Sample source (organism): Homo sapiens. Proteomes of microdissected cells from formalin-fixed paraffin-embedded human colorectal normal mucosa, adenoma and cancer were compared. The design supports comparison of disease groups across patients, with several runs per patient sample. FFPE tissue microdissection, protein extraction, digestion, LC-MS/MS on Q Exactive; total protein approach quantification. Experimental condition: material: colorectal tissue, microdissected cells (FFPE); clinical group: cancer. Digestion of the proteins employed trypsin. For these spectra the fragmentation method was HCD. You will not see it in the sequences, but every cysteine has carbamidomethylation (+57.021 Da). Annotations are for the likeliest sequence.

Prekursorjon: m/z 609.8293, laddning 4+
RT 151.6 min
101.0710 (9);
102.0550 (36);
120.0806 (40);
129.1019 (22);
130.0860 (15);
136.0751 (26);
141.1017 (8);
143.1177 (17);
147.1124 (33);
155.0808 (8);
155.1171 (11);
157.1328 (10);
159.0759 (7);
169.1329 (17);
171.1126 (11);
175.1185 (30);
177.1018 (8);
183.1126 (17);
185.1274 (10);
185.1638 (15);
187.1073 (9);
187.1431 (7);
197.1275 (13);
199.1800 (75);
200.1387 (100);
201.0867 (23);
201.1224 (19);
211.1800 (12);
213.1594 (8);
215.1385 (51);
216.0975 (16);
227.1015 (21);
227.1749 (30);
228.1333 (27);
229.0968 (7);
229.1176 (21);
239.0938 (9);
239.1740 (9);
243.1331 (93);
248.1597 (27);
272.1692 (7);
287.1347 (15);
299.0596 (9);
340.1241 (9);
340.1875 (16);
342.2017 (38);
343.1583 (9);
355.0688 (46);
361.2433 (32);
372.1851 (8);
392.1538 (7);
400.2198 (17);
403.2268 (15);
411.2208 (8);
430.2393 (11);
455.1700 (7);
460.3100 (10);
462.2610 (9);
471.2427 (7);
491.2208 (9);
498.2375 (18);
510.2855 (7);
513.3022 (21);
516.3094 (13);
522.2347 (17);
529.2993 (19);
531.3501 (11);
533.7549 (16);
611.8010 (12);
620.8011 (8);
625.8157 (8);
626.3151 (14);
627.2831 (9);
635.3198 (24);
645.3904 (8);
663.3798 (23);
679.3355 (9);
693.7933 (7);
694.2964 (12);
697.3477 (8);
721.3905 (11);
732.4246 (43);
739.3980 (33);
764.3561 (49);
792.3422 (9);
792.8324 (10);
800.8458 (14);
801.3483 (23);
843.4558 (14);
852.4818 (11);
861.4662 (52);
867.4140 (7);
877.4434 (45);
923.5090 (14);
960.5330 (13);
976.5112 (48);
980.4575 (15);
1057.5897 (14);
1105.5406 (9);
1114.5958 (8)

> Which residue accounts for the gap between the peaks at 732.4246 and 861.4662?
Peak-to-peak difference 129.0416; matches glutamate (E), residue mass 129.0426.

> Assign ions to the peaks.
y1+ +K at 147.1124, y2+ +T at 248.1597, y3+ +L at 361.2433, y4+ +V at 460.3100, y5+ +A at 531.3501, y6+ +N at 645.3904, y7+ +S at 732.4246, y8+ +E at 861.4662, y9+ +V at 960.5330, y10+ +P at 1057.5897, y10++ at 529.2993, y11+ +G at 1114.5958, b2+ +II at 227.1749, b6+ at 513.3022, b8+ +PE at 739.3980, b9+ +L at 852.4818, b10+ +A at 923.5090, y1-H2O+ at 129.1019, y1-NH3+ at 130.0860, y8-H2O+ at 843.4558, b8-H2O+ at 721.3905, a2+ at 199.1800, internal-TGG at 216.0975, internal-TGGA at 287.1347, internal-PEL at 340.1875, internal-SNAV at 372.1851, internal-APEL at 411.2208, immonium E at 102.0550

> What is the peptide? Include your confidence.
IITGGAPELAVEGNGPVESNAVLTK - near certain, 99%

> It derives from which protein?
Cleavage stimulation factor subunit 3 (CSTF3, Q12996), residues 658 to 682.

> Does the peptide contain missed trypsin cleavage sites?
No, none.

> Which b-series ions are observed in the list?
b2, b6, b8, b9 and b10.